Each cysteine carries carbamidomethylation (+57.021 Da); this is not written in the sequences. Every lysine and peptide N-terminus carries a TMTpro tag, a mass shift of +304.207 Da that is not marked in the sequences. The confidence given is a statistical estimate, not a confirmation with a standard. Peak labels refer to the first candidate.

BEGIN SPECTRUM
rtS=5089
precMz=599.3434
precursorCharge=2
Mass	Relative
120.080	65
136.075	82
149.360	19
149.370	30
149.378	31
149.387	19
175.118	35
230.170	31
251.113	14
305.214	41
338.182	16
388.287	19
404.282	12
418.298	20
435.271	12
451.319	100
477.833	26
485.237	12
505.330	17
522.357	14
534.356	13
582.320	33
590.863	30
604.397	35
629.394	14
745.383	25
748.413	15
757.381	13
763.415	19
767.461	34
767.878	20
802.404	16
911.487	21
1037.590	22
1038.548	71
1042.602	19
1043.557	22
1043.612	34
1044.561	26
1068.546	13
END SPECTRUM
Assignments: 175.118 [y1 +R], 435.271 [y3 +FL], 505.330 [b2 +TV], 763.415 [b4 +EE], 338.182 [y5-H2O(2+)], 120.080 [Imm-F], 305.214 [cleaved tag]
Assignment: TVEEFLR
Conf.: 65%
Alternative assignments: VTEIFER, probability 5%

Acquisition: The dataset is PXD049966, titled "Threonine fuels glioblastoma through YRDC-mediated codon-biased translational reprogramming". The material is from Homo sapiens. Cell pellets lysed in NP-40 buffer with protease and phosphatase inhibitors; 50 µg protein trypsin-digested, TMTpro labelled, fractionated, and analysed on an Orbitrap Fusion Lumos with MS2 acquisition. Experimental condition: strain: GSC456; material: glioblastoma stem cells; health: glioblastoma; fraction: 04. The proteins were cleaved with trypsin. Instrument and fragmentation method: Orbitrap Fusion Lumos, HCD.